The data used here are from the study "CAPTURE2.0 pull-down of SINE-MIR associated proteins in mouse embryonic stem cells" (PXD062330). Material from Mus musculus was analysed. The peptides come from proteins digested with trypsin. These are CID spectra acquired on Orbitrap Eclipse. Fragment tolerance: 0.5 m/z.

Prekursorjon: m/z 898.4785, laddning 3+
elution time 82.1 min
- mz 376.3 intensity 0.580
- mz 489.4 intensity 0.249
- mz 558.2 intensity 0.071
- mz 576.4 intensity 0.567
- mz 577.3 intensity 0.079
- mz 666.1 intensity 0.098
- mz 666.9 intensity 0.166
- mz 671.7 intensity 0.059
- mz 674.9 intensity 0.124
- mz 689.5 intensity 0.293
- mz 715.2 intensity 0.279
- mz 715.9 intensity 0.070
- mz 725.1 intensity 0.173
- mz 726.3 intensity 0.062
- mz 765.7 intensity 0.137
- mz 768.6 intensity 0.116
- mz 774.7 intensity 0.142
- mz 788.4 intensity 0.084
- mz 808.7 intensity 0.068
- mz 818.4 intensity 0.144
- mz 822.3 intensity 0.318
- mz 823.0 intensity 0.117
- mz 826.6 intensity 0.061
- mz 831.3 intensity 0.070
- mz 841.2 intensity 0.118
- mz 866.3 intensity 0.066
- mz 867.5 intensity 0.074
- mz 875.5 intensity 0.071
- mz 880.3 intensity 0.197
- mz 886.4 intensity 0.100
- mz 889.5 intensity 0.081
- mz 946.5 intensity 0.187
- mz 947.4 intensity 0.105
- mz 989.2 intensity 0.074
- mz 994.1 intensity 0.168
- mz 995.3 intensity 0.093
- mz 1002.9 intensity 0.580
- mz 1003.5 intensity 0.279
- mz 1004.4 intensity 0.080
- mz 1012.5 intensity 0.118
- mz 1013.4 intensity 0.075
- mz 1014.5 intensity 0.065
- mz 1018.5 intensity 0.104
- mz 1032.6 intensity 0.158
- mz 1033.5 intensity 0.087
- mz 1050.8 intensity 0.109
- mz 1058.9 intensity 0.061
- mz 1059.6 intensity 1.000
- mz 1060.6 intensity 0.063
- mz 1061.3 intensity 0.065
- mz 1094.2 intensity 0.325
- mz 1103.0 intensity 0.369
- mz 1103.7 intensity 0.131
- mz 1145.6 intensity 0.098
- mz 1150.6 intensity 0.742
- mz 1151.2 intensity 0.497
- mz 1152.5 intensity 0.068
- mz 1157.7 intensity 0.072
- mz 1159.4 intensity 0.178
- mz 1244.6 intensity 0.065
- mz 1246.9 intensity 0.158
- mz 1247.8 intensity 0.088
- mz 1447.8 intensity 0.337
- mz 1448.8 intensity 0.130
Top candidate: [TMT6plex]-SASANSAEAGGDTVTLDDILSLK[TMT6plex]
Certainty: 0.99
Next best: none close
Mods: a TMT 6/10/11-plex tag on the N-terminus and a TMT 6/10/11-plex tag on K23
Mass error: -1.3 ppm
Intensity explained: 67%
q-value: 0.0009
Species: Mus musculus
Neutral mass: 2692.414 Da
Assignments: y1 = 376.3 | y2 = 489.4 | y3 = 576.4 | y4 = 689.5 | y7 = 1032.6 | y8 = 1145.6 | y9 = 1246.9 | b7 = 818.4 | b9 = 1018.5 | b13(2+) = 674.9 | b14 = 1447.8 | b15(2+) = 774.7 | b16(2+) = 831.3 | b18(2+) = 946.5 | b19(2+) = 1002.9 | b20(2+) = 1059.6 | b21(2+) = 1103.0 | b22(2+) = 1159.4 | b13-H2O(2+) = 666.1 | b16-H2O(2+) = 822.3 | b19-H2O(2+) = 994.1 | b20-H2O(2+) = 1050.8 | b21-H2O(2+) = 1094.2 | b22-H2O(2+) = 1150.6 | y11-H2O(2+) or b14-H2O(2+) = 715.2 | y3 13C = 577.3 | y7 13C = 1033.5 | y9 13C = 1247.8 | b14 13C = 1448.8